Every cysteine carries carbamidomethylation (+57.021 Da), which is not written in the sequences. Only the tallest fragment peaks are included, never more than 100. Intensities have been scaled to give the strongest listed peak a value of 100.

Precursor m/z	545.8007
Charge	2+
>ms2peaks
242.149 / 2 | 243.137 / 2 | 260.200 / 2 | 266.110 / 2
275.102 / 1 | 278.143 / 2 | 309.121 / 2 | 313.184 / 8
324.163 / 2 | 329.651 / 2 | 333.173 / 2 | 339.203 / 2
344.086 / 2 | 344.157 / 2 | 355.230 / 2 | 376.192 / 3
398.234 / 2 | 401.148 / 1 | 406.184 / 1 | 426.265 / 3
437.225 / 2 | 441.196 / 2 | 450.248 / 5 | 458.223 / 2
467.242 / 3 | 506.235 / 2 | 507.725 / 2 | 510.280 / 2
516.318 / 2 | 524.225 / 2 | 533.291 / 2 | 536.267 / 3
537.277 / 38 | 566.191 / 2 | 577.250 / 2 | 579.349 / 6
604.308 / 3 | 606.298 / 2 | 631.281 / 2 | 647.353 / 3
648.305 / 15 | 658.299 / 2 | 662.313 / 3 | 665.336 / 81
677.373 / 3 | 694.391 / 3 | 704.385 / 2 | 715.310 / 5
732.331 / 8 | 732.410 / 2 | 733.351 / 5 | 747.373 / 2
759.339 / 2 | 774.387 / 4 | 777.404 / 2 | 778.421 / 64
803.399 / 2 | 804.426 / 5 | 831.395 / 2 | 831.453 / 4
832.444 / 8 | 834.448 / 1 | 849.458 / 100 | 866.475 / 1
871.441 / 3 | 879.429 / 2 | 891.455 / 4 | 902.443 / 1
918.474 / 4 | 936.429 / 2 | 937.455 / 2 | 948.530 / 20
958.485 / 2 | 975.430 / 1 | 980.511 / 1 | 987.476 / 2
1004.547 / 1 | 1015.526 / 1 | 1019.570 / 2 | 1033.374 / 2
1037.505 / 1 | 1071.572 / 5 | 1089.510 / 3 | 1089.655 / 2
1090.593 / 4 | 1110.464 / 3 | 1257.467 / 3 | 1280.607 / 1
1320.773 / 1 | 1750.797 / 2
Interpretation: AAVAIQSQFR, 0.99
Formula: C48H79N15O14
Monoisotopic mass: 1089.5931 Da
Mass error: -5.7 ppm
Matched intensity: 68%
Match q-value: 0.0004
Order not shown by the fragments: Q8-R10
Matched peaks:
242.149: b_3
313.184: b_4
324.163: y_5-18(2+)
333.173: y_5(2+)
344.157: internal QSQ
426.265: b_5
450.248: y_3
510.280: y_9(2+)
537.277: y_4
648.305: y_5-17
665.336: y_5
778.421: y_6
831.453: y_7-18
832.444: y_7-17
849.458: y_7
948.530: y_8
1019.570: y_9
1090.593: precursor

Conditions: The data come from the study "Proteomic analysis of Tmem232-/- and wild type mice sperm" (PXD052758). Sample organism: Mus musculus. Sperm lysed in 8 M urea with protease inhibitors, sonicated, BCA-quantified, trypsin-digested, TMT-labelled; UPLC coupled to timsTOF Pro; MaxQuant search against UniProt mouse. Digestion enzyme: trypsin. Instrument | timsTOF Pro. The peak lists were processed by MaxQuant, which moves fragments of known charge to their 1+ m/z.